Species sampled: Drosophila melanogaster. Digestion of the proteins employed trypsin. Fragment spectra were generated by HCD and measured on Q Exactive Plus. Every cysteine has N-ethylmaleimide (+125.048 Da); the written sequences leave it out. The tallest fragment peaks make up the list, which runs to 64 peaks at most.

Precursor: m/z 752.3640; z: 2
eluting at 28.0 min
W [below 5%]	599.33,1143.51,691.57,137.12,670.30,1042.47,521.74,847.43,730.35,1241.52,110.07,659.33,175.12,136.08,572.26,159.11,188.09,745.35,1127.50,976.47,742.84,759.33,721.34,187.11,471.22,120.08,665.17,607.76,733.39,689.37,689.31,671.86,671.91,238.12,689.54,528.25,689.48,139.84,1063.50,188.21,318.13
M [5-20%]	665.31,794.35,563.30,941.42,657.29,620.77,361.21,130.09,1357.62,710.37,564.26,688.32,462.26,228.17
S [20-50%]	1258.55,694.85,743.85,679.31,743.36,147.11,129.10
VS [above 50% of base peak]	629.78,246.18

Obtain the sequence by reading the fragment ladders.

The neutral mass of the precursor (m/z 752.3640, 2+) is 1502.713 Da.

From a start of water plus a proton (19.018), the y ions read from the C-terminal end:
y1 147.11: +128.09 = K
y2 246.18: +99.07 = V
y3 361.21: +115.03 = D
y4 462.26: +101.05 = T
y5 563.30: +101.04 = T
y6 710.37: +147.07 = F
y7 847.43: +137.06 = H
y8 976.47: +129.04 = E
From the last y ion to the whole peptide (MH+): 527.25 = residues not identified by this step

Take a proton (1.007) as the start and read the b series from the N-terminus:
b? 528.25: +527.24 = residues not identified by this step
b? 657.29: +129.04 = E
b? 794.35: +137.06 = H
b? 941.42: +147.07 = F
b? 1042.47: +101.05 = T
b? 1143.51: +101.04 = T
b? 1258.55: +115.04 = D
b? 1357.62: +99.07 = V
Step from the final b ion to the whole peptide (MH+ - H2O): 128.09 = K

What the steps support is [527.24]EHFTTDVK; they leave the rest open.

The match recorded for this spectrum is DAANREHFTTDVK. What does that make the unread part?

Gap 527.24 -> DAANR (527.245)
The peptide's calculated mass is 1502.711 Da.

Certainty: 99%
Peak assignments: 110.07 -> Imm-H | 120.08 -> Imm-F | 129.10 -> y(1)-18 | 130.09 -> y(1)-17 | 147.11 -> y(1) | 228.17 -> y(2)-18 | 246.18 -> y(2) | 318.13 -> int(TTD) | 361.21 -> y(3) | 462.26 -> y(4) | 471.22 -> b(8)(2+) | 521.74 -> b(9)(2+) | 528.25 -> b(5) | 563.30 -> y(5) | 572.26 -> b(10)(2+) | 620.77 -> b(11)-18(2+) | 629.78 -> b(11)(2+) | 657.29 -> b(6) | 659.33 -> y(11)(2+) | 670.30 -> b(12)-18(2+) | 679.31 -> b(12)(2+) | 694.85 -> y(12)(2+) | 710.37 -> y(6) | 743.36 -> precursor-18(2+) | 743.85 -> precursor-17(2+) | 794.35 -> b(7) | 847.43 -> y(7) | 941.42 -> b(8) | 976.47 -> y(8) | 1042.47 -> b(9) | 1143.51 -> b(10) | 1241.52 -> b(11)-17 | 1258.55 -> b(11) | 1357.62 -> b(12)